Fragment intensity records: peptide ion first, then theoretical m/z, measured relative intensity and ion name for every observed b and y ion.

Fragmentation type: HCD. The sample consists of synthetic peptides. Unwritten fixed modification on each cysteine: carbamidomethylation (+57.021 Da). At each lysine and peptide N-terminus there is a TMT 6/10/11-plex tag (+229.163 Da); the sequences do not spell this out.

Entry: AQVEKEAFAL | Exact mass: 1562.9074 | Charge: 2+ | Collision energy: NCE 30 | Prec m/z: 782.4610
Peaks
1) mz:203.139 ab:20 (y2)
2) mz:301.207 ab:240 (b1)
3) mz:429.266 ab:190 (b2)
4) mz:507.821 ab:90 (b5++)
5) mz:528.334 ab:100 (b3)
6) mz:572.342 ab:450 (b6++)
7) mz:607.861 ab:679 (b7++)
8) mz:657.377 ab:140 (b4)
9) mz:681.395 ab:999 (b8++)
10) mz:716.914 ab:859 (b9++)
11) mz:907.545 ab:80 (y6)
12) mz:1036.588 ab:80 (y7)
13) mz:1135.656 ab:50 (y8)
14) mz:1263.715 ab:50 (y9)
//

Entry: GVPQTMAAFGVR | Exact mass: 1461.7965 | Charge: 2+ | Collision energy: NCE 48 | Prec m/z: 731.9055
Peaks
1) mz:175.119 ab:350 (y1)
2) mz:274.187 ab:20 (y2)
3) mz:287.192 ab:999 (b1)
4) mz:331.209 ab:50 (y3)
5) mz:386.260 ab:410 (b2)
6) mz:478.277 ab:40 (y4)
7) mz:549.314 ab:60 (y5)
8) mz:611.371 ab:140 (b4)
9) mz:620.352 ab:40 (y6)
10) mz:712.419 ab:160 (b5)
11) mz:843.460 ab:40 (b6)
12) mz:852.440 ab:60 (y8)
13) mz:914.497 ab:50 (b7)
14) mz:980.498 ab:30 (y9)
15) mz:985.534 ab:40 (b8)
16) mz:1077.551 ab:110 (y10)
//

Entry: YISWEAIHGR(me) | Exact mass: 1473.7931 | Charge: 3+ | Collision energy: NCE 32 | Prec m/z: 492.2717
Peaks
1) mz:189.135 ab:450 (y1)
2) mz:192.111 ab:410 (y3++)
3) mz:246.156 ab:360 (y2)
4) mz:248.653 ab:180 (y4++)
5) mz:284.172 ab:140 (y5++)
6) mz:348.693 ab:110 (y6++)
7) mz:383.215 ab:999 (y3)
8) mz:393.234 ab:260 (b1)
9) mz:496.299 ab:589 (y4)
10) mz:506.318 ab:330 (b2)
11) mz:567.336 ab:819 (y5)
12) mz:593.350 ab:889 (b3)
13) mz:779.429 ab:579 (b4)
14) mz:908.472 ab:350 (b5)
15) mz:979.509 ab:300 (b6)
//

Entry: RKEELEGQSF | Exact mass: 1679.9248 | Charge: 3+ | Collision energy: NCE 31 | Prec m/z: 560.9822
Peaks
1) mz:166.086 ab:310 (y1)
2) mz:253.118 ab:260 (y2)
3) mz:436.790 ab:30 (b3++)
4) mz:501.311 ab:80 (b4++)
5) mz:557.853 ab:60 (b5++)
6) mz:622.374 ab:210 (b6++)
7) mz:650.885 ab:350 (b7++)
8) mz:714.914 ab:999 (b8++)
9) mz:758.430 ab:360 (b9++)
10) mz:1300.763 ab:10 (b7)
//